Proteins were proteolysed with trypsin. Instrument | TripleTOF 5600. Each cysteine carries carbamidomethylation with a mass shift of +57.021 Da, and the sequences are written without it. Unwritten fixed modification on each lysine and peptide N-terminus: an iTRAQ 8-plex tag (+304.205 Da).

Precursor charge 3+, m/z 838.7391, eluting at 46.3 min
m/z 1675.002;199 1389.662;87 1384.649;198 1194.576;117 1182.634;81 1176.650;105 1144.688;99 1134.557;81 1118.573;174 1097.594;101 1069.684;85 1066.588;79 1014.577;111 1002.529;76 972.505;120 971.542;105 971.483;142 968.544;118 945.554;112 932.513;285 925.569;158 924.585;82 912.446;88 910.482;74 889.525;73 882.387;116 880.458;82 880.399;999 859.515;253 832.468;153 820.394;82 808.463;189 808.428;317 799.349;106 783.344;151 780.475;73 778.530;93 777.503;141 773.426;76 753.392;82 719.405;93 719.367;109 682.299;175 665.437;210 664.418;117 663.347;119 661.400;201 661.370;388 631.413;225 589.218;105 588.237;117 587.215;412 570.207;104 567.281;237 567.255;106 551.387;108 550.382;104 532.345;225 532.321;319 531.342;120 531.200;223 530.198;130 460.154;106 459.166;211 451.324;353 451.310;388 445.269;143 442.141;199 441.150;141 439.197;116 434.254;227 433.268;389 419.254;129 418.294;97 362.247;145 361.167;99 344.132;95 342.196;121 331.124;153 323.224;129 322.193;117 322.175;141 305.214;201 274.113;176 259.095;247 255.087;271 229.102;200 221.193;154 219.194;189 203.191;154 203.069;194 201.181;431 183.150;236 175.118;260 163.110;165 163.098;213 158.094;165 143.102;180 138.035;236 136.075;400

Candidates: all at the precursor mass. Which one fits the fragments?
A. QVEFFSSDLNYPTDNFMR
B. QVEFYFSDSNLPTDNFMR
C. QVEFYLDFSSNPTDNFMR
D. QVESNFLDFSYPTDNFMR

B, i.e. QVEFYFSDSNLPTDNFMR. b and y ions matched in the spectrum: 9 for A, 11 for B, 9 for C and 8 for D.

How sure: 0.99
Matched peaks: {"880.399": "y7+", "136.075": "immonium Y", "433.268": "b1+", "661.370": "b3+", "175.118": "y1+", "567.281": "y4+", "532.345": "b2+", "305.214": "whole tag", "808.463": "b4+", "682.299": "y5+", "1118.573": "b6+", "158.094": "y1-NH3+", "331.124": "int TDN", "783.344": "y6+", "1194.576": "y10+", "1389.662": "b9-H2O+"}